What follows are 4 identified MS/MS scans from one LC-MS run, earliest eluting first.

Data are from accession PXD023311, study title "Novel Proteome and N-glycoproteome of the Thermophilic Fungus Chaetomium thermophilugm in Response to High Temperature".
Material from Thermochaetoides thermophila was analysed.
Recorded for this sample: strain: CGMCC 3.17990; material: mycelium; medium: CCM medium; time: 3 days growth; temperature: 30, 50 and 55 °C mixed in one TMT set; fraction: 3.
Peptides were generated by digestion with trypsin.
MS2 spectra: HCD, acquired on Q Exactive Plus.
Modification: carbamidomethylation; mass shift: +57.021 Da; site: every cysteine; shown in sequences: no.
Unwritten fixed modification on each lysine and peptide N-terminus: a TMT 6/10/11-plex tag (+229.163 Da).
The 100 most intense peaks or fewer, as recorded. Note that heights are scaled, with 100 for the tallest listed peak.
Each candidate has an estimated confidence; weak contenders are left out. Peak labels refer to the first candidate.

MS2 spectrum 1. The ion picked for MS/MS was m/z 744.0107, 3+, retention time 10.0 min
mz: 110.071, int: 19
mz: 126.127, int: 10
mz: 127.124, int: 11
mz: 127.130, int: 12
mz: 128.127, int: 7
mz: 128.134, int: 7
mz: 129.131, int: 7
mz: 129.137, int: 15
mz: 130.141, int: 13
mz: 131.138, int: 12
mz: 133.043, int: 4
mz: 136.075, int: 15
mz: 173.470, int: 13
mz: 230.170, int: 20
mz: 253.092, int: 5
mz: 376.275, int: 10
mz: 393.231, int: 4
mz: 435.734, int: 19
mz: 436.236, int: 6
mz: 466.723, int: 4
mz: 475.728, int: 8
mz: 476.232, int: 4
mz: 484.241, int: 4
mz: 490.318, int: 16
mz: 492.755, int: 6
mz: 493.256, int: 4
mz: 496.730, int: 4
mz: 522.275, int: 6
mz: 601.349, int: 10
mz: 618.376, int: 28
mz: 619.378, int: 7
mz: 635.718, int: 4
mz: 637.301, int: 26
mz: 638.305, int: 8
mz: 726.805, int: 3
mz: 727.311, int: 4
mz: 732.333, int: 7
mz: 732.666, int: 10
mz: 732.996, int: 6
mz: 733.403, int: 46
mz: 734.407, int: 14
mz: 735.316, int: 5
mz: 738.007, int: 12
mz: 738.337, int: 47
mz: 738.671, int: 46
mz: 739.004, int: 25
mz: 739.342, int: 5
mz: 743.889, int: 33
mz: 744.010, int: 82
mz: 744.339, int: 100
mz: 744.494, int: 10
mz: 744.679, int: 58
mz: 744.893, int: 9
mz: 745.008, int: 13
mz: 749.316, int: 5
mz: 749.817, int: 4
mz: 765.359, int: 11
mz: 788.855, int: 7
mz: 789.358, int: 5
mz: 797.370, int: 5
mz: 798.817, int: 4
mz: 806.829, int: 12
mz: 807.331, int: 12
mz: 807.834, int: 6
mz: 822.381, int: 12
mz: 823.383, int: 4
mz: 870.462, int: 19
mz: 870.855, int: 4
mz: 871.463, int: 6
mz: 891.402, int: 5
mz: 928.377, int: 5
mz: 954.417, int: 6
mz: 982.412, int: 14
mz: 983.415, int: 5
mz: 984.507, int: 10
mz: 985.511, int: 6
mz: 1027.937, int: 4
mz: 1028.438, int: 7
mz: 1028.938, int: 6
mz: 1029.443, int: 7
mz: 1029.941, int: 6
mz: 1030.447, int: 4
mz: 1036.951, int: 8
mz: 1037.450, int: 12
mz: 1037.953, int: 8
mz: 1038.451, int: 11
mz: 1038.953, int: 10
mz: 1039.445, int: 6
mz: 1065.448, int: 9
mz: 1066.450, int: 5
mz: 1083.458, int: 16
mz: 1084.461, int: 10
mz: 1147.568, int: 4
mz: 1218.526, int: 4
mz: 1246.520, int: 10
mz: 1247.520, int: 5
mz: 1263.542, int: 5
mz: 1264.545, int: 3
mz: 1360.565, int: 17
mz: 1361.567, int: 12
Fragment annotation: 376.275 y1 +K, 490.318 y2 +N, 618.376 y3 +Q, 733.403 y4 +D, 870.462 y5 +H, 435.734 y5(2+), 984.507 y6 +N, 492.755 y6(2+), 1147.568 y7 +Y, 797.370 y11(2+), 393.231 b1 +Y, 522.275 b2 +E, 637.301 b3 +D, 765.359 b4 +Q, 822.381 b5 +G, 982.412 b6 +C, 1083.458 b7 +T, 1246.520 b8 +Y, 1360.565 b9 +N, 749.316 b10(2+) +H, 806.829 b11(2+) +D, 870.855 b12(2+) +Q, 601.349 y3-NH3, 484.241 y6-NH3(2+), 788.855 y11-NH3(2+), 1065.448 b7-H2O, 954.417 a6, 1218.526 a8, 738.007 parent-H2O(3+), 738.337 parent-NH3(3+), 744.010 parent(3+), 253.092 internal-HD, 110.071 imm(H), 133.043 imm(C(cam)), 136.075 imm(Y), 230.170 intact tag, 126.127 reporter, 127.124 reporter, 127.130 reporter, 128.127 reporter, 128.134 reporter, 129.131 reporter, 129.137 reporter, 130.141 reporter, 131.138 reporter, 436.236 y5(2+) iso1, 493.256 y6(2+) iso1, 619.378 y3 iso1, 638.305 b3 iso1, 734.407 y4 iso1, 738.671 parent-NH3(3+) iso1, 739.004 parent-NH3(3+) iso2, 739.342 parent-NH3(3+) iso3, 744.339 parent(3+) iso1, 744.679 parent(3+) iso2, 745.008 parent(3+) iso3, 749.817 b10(2+) iso1, 789.358 y11-NH3(2+) iso1, 807.331 b11(2+) iso1, 807.834 b11(2+) iso2, 823.383 b5 iso1, 871.463 y5 iso1, 983.415 b6 iso1, 985.511 y6 iso1, 1066.450 b7-H2O iso1, 1084.461 b7 iso1, 1247.520 b8 iso1, 1361.567 b9 iso1
Interpretation: YEDQGCTYNHDQNK (high, 99%)
Monoisotopic mass: 2229.0162 Da
Matched intensity: 81%
Protein: PAN2-PAN3 deadenylation complex subunit PAN3 (PAN3, G0S0Y3)
Protein positions: 34-47
Organism: Chaetomium thermophilum
Order taken from the database: none

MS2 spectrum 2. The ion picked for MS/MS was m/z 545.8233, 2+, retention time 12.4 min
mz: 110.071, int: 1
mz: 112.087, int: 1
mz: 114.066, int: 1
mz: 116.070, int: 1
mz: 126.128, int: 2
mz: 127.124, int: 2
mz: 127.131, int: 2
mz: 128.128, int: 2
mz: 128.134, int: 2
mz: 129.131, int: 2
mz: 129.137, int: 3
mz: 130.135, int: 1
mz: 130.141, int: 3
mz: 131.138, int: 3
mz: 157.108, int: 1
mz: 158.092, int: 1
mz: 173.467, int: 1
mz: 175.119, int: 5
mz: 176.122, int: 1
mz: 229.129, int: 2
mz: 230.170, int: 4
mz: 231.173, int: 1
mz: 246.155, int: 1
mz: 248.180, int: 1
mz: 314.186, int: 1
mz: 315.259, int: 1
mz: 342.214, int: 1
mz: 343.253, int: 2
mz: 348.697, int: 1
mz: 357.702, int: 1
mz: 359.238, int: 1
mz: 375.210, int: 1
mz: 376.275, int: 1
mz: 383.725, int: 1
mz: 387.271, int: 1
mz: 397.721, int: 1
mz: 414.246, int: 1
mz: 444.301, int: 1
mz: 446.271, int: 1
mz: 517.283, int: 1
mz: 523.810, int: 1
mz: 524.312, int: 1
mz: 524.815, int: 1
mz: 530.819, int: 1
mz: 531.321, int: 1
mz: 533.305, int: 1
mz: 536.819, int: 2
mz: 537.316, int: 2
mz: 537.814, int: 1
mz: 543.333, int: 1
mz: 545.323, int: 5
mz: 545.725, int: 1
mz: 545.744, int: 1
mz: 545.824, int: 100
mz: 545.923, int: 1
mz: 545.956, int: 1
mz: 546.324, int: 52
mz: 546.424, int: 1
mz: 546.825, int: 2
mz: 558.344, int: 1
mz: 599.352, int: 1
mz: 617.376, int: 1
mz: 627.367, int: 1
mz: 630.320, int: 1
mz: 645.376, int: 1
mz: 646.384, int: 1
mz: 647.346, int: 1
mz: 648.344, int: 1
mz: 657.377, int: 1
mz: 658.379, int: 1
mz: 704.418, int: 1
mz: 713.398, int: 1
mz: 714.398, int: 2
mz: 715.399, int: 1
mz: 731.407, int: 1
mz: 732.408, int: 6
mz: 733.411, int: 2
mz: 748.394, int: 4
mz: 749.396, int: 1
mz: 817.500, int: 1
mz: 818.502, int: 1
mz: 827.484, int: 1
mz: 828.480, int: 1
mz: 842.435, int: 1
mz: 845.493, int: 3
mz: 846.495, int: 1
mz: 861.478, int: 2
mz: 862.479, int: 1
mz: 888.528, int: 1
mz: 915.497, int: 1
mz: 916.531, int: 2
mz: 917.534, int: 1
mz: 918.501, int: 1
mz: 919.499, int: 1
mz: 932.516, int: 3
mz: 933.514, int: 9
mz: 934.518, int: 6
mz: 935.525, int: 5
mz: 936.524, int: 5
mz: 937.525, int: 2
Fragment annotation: 175.119 y1 +R, 246.155 y2 +A, 359.238 y3 +I, 446.271 y4 +S, 533.305 y5 +S, 647.346 y6 +N, 748.394 y7 +T, 343.253 b1 +L, 444.301 b2 +T, 558.344 b3 +N, 645.376 b4 +S, 732.408 b5 +S, 845.493 b6 +I, 916.531 b7 +A, 157.108 y1-H2O, 158.092 y1-NH3, 229.129 y2-NH3, 342.214 y3-NH3, 630.320 y6-NH3, 627.367 b4-H2O, 714.398 b5-H2O, 827.484 b6-H2O, 315.259 a1, 617.376 a4, 817.500 a6, 888.528 a7, 536.819 parent-H2O(2+), 545.824 parent(2+), 112.087 imm(R-NH3), 230.170 intact tag, 126.128 reporter, 127.124 reporter, 127.131 reporter, 128.128 reporter, 128.134 reporter, 129.131 reporter, 129.137 reporter, 130.135 reporter, 130.141 reporter, 131.138 reporter, 176.122 y1 iso1, 231.173 intact tag iso1, 537.316 parent-H2O(2+) iso1, 537.814 parent-H2O(2+) iso2, 546.324 parent(2+) iso1, 546.825 parent(2+) iso2, 646.384 b4 iso1, 648.344 y6 iso1, 715.399 b5-H2O iso1, 733.411 b5 iso1, 749.396 y7 iso1, 818.502 a6 iso1, 828.480 b6-H2O iso1, 846.495 b6 iso1, 917.534 b7 iso1
Interpretation: LTNSSIAR (high, 99%)
Monoisotopic mass: 1089.6345 Da
Matched intensity: 81%
Protein: Uncharacterized protein (CTHT_0019780, G0S360)
Protein positions: 943-950
Organism: Chaetomium thermophilum
Order taken from the database: none

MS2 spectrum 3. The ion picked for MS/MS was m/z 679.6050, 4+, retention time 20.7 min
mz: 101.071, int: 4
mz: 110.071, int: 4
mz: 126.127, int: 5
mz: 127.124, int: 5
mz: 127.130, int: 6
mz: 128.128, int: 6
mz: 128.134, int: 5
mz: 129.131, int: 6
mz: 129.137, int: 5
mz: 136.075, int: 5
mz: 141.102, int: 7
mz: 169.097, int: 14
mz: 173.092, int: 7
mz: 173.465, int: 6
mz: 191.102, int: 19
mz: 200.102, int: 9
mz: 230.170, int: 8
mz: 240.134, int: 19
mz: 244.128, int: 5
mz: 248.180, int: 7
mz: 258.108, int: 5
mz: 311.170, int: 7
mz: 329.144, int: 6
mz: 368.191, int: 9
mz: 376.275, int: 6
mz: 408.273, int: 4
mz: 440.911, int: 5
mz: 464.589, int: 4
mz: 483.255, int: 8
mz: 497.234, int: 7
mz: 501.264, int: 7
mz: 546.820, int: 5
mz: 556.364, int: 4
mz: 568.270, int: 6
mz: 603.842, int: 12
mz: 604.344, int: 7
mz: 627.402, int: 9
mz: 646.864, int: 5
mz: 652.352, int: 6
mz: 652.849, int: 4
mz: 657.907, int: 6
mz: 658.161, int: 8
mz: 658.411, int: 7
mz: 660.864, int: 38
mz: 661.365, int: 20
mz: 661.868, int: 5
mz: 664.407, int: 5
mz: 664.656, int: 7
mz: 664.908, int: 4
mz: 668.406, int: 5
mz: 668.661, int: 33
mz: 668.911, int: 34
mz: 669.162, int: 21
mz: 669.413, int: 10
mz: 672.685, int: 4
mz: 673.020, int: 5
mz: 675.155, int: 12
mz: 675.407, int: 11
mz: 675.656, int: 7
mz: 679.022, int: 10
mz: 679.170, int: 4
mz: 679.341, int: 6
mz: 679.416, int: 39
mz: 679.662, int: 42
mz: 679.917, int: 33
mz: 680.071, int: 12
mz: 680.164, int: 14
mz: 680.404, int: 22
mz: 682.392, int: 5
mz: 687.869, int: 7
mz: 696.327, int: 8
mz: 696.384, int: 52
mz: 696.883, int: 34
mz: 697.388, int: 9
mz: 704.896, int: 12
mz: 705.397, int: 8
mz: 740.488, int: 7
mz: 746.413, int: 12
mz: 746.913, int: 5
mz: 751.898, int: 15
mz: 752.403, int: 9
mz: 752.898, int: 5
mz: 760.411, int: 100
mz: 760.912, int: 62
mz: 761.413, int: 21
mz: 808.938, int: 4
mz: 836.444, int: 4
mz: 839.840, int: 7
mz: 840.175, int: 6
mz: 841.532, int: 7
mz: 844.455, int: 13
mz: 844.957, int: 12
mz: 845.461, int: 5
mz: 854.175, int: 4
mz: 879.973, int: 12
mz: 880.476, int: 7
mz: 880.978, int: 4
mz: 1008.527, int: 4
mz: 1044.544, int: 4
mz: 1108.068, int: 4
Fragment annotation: 191.102 y2 +TA, 501.264 y6, 556.364 b3 +VLN, 627.402 b4 +A, 740.488 b5 +L, 841.532 b6 +T, 546.820 b8(2+) +HN, 603.842 b9(2+) +N, 660.864 b10(2+) +N, 696.384 b11(2+) +A, 760.411 b12(2+) +Q, 808.938 b13(2+) +P, 844.455 b14(2+) +A, 879.973 b15(2+) +A, 1008.527 b17(2+) +QE, 1108.068 b19(2+) +AQ, 173.092 y2-H2O, 244.128 y3-H2O, 483.255 y6-H2O, 652.352 b10-NH3(2+), 687.869 b11-NH3(2+), 751.898 b12-NH3(2+), 141.102 internal-PA-CO, 169.097 internal-PA, 200.102 internal-AQ, 240.134 internal-PAA, 258.108 internal-QE, 311.170 internal-PAAA, 329.144 internal-AQE, 368.191 internal-AQPA, 497.234 internal-PAAQE, 568.270 internal-PAAQEA, 101.071 imm(Q), 110.071 imm(H), 230.170 intact tag, 126.127 reporter, 127.124 reporter, 127.130 reporter, 128.128 reporter, 128.134 reporter, 129.131 reporter, 129.137 reporter, 604.344 b9(2+) iso1, 652.849 b10-NH3(2+) iso1, 661.365 b10(2+) iso1, 661.868 b10(2+) iso2, 696.883 b11(2+) iso1, 697.388 b11(2+) iso2, 752.403 b12-NH3(2+) iso1, 752.898 b12-NH3(2+) iso2, 760.912 b12(2+) iso1, 761.413 b12(2+) iso2, 844.957 b14(2+) iso1, 845.461 b14(2+) iso2, 880.476 b15(2+) iso1, 880.978 b15(2+) iso2
Interpretation: VLNALTHNNNAQPAAQEAQPAAATA (high, 99%)
Monoisotopic mass: 2714.3939 Da
Matched intensity: 59%
Protein: RNA recognition motif-containing protein (CTHT_0044440, G0S940)
Protein positions: 242-266
Organism: Chaetomium thermophilum
Order taken from the database: V1-N3, H7-N8, Q16-E17, A18-Q19, P20-A23, T24-A25

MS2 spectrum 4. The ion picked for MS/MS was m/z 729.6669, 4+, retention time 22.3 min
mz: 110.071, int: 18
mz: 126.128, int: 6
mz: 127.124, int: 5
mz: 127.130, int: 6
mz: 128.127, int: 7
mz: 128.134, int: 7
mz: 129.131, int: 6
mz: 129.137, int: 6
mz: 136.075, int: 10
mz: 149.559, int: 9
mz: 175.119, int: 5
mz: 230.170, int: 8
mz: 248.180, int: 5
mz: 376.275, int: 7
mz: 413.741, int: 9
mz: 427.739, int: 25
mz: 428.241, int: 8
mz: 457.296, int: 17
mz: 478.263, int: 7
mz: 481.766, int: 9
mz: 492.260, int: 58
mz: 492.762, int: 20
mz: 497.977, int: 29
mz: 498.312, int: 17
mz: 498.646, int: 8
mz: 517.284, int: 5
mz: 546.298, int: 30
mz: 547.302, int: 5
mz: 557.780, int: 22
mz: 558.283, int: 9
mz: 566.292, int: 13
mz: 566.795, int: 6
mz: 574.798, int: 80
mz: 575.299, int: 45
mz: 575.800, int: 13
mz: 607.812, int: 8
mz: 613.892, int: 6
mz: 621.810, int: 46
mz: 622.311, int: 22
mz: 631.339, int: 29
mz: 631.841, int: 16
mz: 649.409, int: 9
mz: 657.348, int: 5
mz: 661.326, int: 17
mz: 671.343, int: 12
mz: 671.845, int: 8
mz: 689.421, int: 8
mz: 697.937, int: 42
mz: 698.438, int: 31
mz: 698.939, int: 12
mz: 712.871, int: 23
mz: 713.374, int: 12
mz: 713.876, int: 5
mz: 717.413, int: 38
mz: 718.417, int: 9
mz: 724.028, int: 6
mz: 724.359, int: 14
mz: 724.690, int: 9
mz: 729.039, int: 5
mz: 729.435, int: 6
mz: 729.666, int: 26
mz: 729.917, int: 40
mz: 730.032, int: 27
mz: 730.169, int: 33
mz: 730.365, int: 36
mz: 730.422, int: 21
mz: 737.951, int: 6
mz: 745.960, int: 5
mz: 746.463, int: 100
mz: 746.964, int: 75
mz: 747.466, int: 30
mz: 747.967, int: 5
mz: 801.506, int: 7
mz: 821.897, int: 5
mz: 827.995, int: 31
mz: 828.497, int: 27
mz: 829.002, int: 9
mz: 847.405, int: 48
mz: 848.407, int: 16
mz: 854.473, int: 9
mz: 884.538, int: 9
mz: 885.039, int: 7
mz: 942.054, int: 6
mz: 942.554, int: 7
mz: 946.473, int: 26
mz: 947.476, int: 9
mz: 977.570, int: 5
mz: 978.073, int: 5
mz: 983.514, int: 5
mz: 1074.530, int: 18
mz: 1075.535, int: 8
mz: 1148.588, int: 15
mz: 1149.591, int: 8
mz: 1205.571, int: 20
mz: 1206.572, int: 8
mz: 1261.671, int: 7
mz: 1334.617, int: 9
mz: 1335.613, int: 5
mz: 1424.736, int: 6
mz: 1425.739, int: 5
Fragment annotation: 376.275 y1 +K, 801.506 y6, 613.892 y10(2+), 649.409 y11(2+) +A, 697.937 y12(2+) +P, 746.463 y13(2+) +P, 497.977 y13(3+), 827.995 y14(2+) +Y, 884.538 y15(2+) +I, 942.054 y16(2+) +D, 977.570 y17(2+) +A, 481.766 b6(2+), 517.284 b7(2+) +A, 1148.588 b8 +D, 574.798 b8(2+), 1261.671 b9 +I, 631.339 b9(2+), 1424.736 b10 +Y, 712.871 b10(2+), 689.421 y12-NH3(2+), 737.951 y13-NH3(2+), 729.666 parent(4+), 136.075 imm(Y), 230.170 intact tag, 126.128 reporter, 127.124 reporter, 127.130 reporter, 128.127 reporter, 128.134 reporter, 129.131 reporter, 129.137 reporter, 498.312 y13(3+) iso1, 498.646 y13(3+) iso2, 575.299 b8(2+) iso1, 575.800 b8(2+) iso2, 631.841 b9(2+) iso1, 698.438 y12(2+) iso1, 698.939 y12(2+) iso2, 713.374 b10(2+) iso1, 713.876 b10(2+) iso2, 729.917 parent(4+) iso1, 730.169 parent(4+) iso2, 730.422 parent(4+) iso3, 746.964 y13(2+) iso1, 747.466 y13(2+) iso2, 747.967 y13(2+) iso3, 828.497 y14(2+) iso1, 829.002 y14(2+) iso2, 885.039 y15(2+) iso1, 942.554 y16(2+) iso1, 978.073 y17(2+) iso1, 1149.591 b8 iso1, 1425.739 b10 iso1
Interpretation: RAETFQADIYPPAVGLRPAVSAK (high, 99%)
Monoisotopic mass: 2914.6435 Da
Matched intensity: 57%
Protein: Coronin (CTHT_0070970, G0SFI7)
Protein positions: 357-379
Organism: Chaetomium thermophilum
Order taken from the database: R1-Q6, V14-R17, P18-A22
Further peaks fit a co-eluting peptide: VQPYHEMQVWDGVSGAR, charge 3, m/z 730.03; its peaks: 175.119 y1, 457.296 b2, 546.298 y6, 661.326 y7, 717.413 b4, 847.405 y8, 854.473 b5, 946.473 y9, 983.514 b6, 1074.530 y10, 1205.571 y11, 1334.617 y12